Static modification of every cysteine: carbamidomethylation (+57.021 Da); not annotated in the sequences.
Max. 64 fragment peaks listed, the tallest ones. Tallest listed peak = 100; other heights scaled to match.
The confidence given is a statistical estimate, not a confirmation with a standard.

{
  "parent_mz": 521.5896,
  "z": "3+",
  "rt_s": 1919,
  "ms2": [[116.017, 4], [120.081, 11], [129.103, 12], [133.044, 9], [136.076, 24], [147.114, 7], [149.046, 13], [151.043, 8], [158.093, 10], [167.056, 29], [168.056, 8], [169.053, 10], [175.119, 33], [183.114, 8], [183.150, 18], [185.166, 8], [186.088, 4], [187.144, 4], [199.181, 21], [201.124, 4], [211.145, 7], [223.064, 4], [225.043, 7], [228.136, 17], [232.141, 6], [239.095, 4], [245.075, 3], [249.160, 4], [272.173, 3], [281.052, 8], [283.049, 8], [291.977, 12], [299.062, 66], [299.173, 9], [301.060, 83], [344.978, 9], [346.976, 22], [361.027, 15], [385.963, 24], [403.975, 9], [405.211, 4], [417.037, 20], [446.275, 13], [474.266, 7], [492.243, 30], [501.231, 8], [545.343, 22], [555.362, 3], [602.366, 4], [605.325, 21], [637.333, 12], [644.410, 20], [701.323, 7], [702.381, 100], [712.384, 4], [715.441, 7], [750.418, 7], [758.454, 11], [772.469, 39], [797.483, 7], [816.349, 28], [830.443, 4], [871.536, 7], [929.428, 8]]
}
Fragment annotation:
175.119 y1
405.211 y3
492.243 y4
605.325 y5
702.381 y6
228.136 b2
299.173 b3
501.231 b5
158.093 y1-NH3
133.044 imm C(cam)
Best candidate: LNASDSCLPLSTER - 99%
Calculated monoisotopic mass: 1561.7406 Da; Share of listed intensity explained: 25%; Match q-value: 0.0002; Protein match: K Homology domain-containing protein (SMACR_04885, A0A8S8ZYY1); Observed mass: 1561.747 Da; Stretches of unproven order: L1-N2, S4-D5, S6-L8, T12-E13

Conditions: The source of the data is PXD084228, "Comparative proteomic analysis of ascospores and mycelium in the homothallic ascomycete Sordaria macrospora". Derived from Sordaria macrospora. Sample conditions: genotype: wild type; medium: SWG medium. The digestion used trypsin. The measurements used Q Exactive HF as the mass spectrometer and HCD for fragmentation.